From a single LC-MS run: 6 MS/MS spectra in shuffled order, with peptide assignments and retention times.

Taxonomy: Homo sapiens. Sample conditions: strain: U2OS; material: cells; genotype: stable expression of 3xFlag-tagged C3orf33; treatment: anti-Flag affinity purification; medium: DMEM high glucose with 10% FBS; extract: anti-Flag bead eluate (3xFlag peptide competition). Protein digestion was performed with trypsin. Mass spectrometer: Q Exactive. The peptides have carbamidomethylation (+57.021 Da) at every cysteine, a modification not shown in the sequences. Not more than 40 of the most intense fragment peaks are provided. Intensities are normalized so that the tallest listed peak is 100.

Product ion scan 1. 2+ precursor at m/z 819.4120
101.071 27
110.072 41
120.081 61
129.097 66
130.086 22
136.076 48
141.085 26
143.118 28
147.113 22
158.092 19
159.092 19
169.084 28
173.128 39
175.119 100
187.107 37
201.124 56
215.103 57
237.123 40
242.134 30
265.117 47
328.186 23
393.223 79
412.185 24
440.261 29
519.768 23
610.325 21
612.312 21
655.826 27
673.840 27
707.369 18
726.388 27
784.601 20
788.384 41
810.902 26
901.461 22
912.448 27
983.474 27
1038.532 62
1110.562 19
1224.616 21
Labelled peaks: 175.119 y1 +R, 788.384 y6, 901.461 y7 +I, 1038.532 y8 +H, 519.768 y8^2, 612.312 y10^2 +NA, 655.826 y11^2 +S, 215.103 b2 +DV, 328.186 b3 +L, 158.092 y1-NH3, 187.107 a2, 810.902 prec-NH3^2, 101.071 Imm-Q, 110.072 Imm-H
Proposed sequence: DVLSNAHIQNELER [near certain, 99%]
RT (min): 34.8

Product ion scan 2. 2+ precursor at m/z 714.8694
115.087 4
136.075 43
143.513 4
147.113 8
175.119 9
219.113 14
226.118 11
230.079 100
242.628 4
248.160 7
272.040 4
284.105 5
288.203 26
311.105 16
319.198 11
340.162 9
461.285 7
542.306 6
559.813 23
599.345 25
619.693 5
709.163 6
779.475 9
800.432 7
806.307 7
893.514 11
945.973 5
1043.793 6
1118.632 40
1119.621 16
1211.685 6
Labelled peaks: 147.113 y1 +K, 248.160 y2 +T, 319.198 y3 +A, 779.475 y7, 893.514 y8 +N, 1118.632 y10 +PQ, 559.813 y10^2, 311.105 b2 +YM[+15.9949], 340.162 int. PQN, 461.285 int. PHII, 136.075 Imm-Y
Proposed sequence: YM[+15.9949]PQNPHIIATK [near certain, 99%]
RT (min): 20.4

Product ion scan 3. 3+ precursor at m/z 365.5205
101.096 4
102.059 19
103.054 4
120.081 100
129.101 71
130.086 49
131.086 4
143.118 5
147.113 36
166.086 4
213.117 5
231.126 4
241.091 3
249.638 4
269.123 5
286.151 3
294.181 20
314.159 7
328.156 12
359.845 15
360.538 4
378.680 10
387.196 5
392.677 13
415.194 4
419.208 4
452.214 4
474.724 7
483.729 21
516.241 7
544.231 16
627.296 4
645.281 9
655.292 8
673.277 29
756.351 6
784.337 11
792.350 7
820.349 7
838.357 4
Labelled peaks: 147.113 y1 +K, 294.181 y2 +F, 419.208 y6^2, 483.729 y7^2 +E, 474.724 b7^2, 129.101 y1-H2O, 130.086 y1-NH3, 328.156 b5-NH3^2, 392.677 b6-NH3^2, 359.845 prec-NH3^3, 286.151 int. ER, 415.194 int. ERE, 120.081 Imm-F
Proposed sequence: KEREEEFK [near certain, 99%]
RT (min): 9.0

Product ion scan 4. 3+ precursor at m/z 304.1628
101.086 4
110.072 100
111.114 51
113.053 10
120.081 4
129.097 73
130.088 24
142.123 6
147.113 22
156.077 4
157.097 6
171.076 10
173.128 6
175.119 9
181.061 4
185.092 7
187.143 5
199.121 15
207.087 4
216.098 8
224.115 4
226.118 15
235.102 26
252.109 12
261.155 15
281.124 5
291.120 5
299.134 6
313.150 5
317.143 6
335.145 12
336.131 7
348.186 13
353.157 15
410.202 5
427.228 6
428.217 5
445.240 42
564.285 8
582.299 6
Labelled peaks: 147.113 y1 +K, 261.155 y2 +N, 348.186 y3 +S, 445.240 y4 +P, 582.299 y5 +H, 130.088 y1-NH3, 427.228 y4-H2O, 428.217 y4-NH3, 564.285 y5-H2O, 187.143 a2, 157.097 int. PS-CO, 185.092 int. PS, 216.098 int. TN, 224.115 int. NH-CO, 252.109 int. NH, 281.124 int. PSN-H2O, 299.134 int. PSN, 335.145 int. TNH-H2O, 353.157 int. TNH, 110.072 Imm-H
Proposed sequence: ITNHPSNK [near certain, 99%]
RT (min): 6.9

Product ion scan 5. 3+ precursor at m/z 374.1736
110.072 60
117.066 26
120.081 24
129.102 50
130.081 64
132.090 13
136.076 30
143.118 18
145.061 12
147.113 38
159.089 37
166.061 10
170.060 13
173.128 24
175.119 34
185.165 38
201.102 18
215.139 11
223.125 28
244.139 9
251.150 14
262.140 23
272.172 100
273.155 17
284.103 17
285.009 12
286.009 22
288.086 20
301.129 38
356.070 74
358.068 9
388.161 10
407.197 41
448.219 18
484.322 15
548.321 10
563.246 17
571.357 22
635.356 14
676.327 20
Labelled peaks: 147.113 y1 +K, 262.140 y2 +D, 448.219 y3 +W, 563.246 y4 +D, 676.327 y5 +L, 407.197 y6^2 +H, 145.061 b2 +GS, 129.102 y1-H2O, 117.066 a2, 388.161 int. SYH, 110.072 Imm-H, 136.076 Imm-Y, 159.089 Imm-W
Proposed sequence: GSYHLDWDK [near certain, 99%]
RT (min): 28.8

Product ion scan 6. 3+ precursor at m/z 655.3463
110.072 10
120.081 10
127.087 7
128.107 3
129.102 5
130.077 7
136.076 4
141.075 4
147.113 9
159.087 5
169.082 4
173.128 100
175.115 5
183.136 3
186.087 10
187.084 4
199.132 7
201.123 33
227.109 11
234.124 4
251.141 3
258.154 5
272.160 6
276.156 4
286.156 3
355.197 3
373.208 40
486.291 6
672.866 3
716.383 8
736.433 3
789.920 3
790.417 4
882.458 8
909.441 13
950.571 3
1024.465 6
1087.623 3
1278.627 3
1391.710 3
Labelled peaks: 147.113 y1 +K, 276.156 y2 +E, 373.208 y3 +P, 486.291 y4 +L, 736.433 y6 +LH, 950.571 y8 +TI, 1087.623 y9 +H, 672.866 y12^2 +AGE, 716.383 y13^2 +S, 789.920 y14^2 +F, 882.458 y16^2 +AN, 201.123 b2 +SL, 272.160 b3 +A, 129.102 y1-H2O, 355.197 y3-H2O, 173.128 a2, 186.087 int. AN, 110.072 Imm-H, 120.081 Imm-F, 790.417 y14^2 M+1
Proposed sequence: SLANFSAGEHTILHLPEK [near certain, 99%]
RT (min): 40.6